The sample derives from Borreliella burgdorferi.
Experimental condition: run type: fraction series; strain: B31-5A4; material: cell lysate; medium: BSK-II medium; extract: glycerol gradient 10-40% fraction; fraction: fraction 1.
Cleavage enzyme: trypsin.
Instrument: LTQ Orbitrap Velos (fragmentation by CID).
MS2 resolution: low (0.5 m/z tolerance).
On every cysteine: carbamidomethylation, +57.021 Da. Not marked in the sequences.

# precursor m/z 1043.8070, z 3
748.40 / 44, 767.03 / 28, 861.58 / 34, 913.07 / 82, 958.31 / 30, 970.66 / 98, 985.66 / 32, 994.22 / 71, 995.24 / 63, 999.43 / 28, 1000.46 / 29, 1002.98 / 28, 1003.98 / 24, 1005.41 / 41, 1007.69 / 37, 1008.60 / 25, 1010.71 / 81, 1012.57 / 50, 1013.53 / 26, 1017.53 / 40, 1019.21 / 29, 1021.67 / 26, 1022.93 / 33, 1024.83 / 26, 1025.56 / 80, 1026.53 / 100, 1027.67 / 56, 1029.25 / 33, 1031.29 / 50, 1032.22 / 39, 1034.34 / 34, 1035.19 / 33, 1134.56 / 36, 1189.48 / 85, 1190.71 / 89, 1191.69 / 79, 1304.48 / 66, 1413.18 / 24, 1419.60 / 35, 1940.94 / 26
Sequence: ILDKYDLN[Deamidated]GAESEFLDDPSQESDELER with an M+1 precursor (80%); else something else (20%)
Identified fragments: b17++ = 970.66; y10+ = 1189.48; b16++ = 913.07; y11+ = 1304.48; y6+ or b6+ = 748.40; y8+ = 1005.41; y20++ = 1134.56; y12+ = 1419.60; b7+ = 861.58; b18++ = 1019.21; y13++ = 767.03; b25++ = 1413.18